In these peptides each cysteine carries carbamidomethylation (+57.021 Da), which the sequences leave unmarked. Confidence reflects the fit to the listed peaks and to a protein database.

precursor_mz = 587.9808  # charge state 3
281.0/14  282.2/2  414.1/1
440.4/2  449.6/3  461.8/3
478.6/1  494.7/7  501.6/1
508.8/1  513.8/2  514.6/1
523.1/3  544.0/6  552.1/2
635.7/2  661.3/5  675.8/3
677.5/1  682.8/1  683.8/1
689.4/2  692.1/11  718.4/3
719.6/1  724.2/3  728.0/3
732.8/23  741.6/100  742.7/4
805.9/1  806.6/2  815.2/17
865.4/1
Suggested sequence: LRQATAGQAFPQLVFD (prob. 0.90)
Mods: none; Formula: C80H124N22O23; Monoisotopic mass: 1760.9210 Da; Intensity explained: 74%; Backbone bonds with an ion: 4 of 15; From protein: Elongation factor 2 (eft201, O14460); Species: Schizosaccharomyces pombe; Precursor neutral mass: 1760.921 Da; Cleavage: one end was not made by the enzyme; Order taken from the database: L1-F10, P11-L13
Fragment annotation: 281.0 [y2] | 440.4 [b9-18(2+)] | 513.8 [b10-18(2+)] | 523.1 [b10(2+)] | 692.1 [b13(2+)] | 718.4 [y6] | 732.8 [b14-18(2+) or b14-17(2+)] | 741.6 [b14(2+)] | 815.2 [b15(2+)]

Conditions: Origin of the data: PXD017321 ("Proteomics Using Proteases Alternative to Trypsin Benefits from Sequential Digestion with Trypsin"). Sample from Schizosaccharomyces pombe OY26. Sample conditions: strain: oy26; material: whole cell lysate; extract: in-gel digest with GluC. enzyme=Glu-C. The instrument in this experiment was LTQ Orbitrap Elite; ions were fragmented by CID. MS2 resolution: low (0.5 m/z tolerance).